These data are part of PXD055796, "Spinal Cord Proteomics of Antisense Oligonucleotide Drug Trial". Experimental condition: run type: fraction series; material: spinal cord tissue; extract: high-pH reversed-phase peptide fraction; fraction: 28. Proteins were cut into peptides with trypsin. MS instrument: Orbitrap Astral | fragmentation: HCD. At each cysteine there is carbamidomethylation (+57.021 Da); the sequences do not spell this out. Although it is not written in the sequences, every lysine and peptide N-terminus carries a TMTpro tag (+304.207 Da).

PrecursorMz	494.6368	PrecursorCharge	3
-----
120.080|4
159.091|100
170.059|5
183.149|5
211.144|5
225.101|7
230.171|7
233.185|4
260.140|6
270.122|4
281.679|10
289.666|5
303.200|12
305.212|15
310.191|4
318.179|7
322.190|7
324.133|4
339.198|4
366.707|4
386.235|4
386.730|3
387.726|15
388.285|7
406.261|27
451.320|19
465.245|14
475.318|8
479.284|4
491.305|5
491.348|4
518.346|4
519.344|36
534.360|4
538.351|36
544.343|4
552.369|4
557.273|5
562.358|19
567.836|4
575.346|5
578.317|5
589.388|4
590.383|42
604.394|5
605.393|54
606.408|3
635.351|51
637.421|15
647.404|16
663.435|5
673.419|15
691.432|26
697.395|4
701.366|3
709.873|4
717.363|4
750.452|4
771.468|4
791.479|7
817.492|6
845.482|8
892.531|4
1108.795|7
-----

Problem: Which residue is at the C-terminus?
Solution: Lysine, written K.

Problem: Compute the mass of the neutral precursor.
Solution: Taking the proton mass 1.00728 off the m/z and then multiplying by 3 gives 1480.889 Da.

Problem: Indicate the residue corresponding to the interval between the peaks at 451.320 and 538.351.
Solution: That is a gap of 87.031, so it matches serine (S) (residue mass 87.032).

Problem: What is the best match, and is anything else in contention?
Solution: CLGPLVSK
Confidence in the match: high

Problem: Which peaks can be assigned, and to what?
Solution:
b3 635.351
y2 538.351
y1 451.320
intact tag 305.212
y3 637.421
b1 465.245
b5 845.482
a5 817.492

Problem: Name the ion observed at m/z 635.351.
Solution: Identity of m/z 635.351: b3 - the first 3 residues (CLG), charge 1+.